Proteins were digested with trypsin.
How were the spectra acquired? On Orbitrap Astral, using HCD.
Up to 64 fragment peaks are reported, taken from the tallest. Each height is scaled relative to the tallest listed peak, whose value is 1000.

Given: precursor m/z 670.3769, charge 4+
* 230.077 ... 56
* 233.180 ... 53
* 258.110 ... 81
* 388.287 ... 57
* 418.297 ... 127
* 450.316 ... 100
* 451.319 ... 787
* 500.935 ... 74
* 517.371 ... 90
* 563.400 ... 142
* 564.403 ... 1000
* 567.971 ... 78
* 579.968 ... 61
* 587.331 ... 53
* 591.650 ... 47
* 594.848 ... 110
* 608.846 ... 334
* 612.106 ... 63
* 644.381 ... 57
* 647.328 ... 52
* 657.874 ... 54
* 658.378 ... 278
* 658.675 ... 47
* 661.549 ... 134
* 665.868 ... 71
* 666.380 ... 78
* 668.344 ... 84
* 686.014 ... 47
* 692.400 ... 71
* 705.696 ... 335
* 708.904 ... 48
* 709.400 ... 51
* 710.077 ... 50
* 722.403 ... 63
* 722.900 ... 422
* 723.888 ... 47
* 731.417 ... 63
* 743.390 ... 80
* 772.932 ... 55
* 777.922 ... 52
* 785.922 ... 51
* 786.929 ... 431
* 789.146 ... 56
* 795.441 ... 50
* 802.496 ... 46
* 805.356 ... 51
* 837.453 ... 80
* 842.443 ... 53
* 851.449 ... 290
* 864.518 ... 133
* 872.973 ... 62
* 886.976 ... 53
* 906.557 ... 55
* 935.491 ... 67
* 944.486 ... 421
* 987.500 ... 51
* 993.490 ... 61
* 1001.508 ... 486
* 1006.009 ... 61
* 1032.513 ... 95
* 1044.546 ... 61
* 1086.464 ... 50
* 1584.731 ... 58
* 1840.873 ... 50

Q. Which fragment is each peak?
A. internal DN (230.08), internal EQ (258.11), b1 (418.30), y1 (451.32), b2 (517.37), y2 (564.40), b8++ (608.85), b9++ (658.38), precursor-H2O++++ (665.87), b10++ (722.90), b11-H2O++ (777.92), b11++ (786.93), b5 (802.50), b12-H2O++ (842.44), b12++ (851.45), b13++ (886.98), y5 (906.56), b14++ (944.49), y14-H2O++ (987.50), b15++ (1001.51)

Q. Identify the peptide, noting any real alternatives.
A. [+304.2071]-LVVADREEVEQEADNILK[+304.2071] - very high

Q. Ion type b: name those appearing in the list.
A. b1, b2, b5, b8, b9, b10, b11, b12, b13, b14 and b15.

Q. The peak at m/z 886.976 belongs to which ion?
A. m/z 886.976: b13++, the first 13 residues (LVVADREEVEQEA), charge 2+.

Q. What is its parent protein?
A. Diphthine methyl ester synthase (DPH5, Q9H2P9), residues 53 to 70.

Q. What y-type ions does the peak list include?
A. y1, y2 and y5.